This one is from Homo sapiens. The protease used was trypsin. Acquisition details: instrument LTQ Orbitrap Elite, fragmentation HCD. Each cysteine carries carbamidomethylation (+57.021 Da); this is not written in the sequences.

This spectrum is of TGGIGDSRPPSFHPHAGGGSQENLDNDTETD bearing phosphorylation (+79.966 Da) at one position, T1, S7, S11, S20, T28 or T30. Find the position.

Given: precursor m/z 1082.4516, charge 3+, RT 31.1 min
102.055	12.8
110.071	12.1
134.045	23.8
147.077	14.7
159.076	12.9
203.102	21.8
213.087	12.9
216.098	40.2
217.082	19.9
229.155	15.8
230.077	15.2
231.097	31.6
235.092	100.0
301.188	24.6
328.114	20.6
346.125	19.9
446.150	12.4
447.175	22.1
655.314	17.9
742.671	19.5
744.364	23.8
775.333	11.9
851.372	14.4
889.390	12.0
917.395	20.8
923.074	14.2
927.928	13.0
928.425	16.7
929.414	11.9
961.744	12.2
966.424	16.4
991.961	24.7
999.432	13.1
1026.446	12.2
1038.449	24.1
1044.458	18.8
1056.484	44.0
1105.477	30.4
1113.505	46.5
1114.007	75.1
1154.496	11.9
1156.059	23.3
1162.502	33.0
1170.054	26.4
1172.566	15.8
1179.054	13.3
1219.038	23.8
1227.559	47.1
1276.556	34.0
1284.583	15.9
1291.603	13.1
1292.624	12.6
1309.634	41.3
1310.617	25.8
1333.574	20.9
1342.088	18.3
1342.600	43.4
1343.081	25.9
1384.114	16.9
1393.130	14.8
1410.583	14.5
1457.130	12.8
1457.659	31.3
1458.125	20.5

Ion(s) b22++ at 1105.477, b23++ at 1162.502 and b25++ at 1276.556: match for S20, no match for T28. The ion evidence from b13++ at 655.314, b12 at 1172.566 and b13 at 1309.634 matches a modified S20 and not a modification on S11. The observation of y2 at 235.092, b23++ at 1162.502 and b25++ at 1276.556 is consistent with S20 and inconsistent with T30. The modification is placed on S20, which gives TGGIGDSRPPSFHPHAGGGS(+79.97)QENLDNDTETD.

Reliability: near certain
Fragment ions: 134.045 y1, 235.092 y2, 159.076 b2, 216.098 b3, 744.364 b8, 1172.566 b12, 1309.634 b13, 655.314 b13++, 1105.477 b22++, 1162.502 b23++, 1219.038 b24++, 1276.556 b25++, 1333.574 b26++, 217.082 y2-H2O, 346.125 y3-H2O, 447.175 y4-H2O, 927.928 b20-H3PO4++, 991.961 b21-H3PO4++, 1056.484 b22-H3PO4++, 1113.505 b23-H3PO4++, 1170.054 b24-H3PO4++, 1227.559 b25-H3PO4++, 1284.583 b26-H3PO4++, 1342.088 b27-H3PO4++, 1457.130 b29-H3PO4++, 203.102 internal-TE-CO, 213.087 internal-TE-H2O, 230.077 internal-DN, 231.097 internal-TE, 446.150 internal-DNDT, 102.055 imm E, 110.071 imm H, 928.425 b20-H3PO4++ iso1, 1114.007 b23-H3PO4++ iso1, 1342.600 b27-H3PO4++ iso1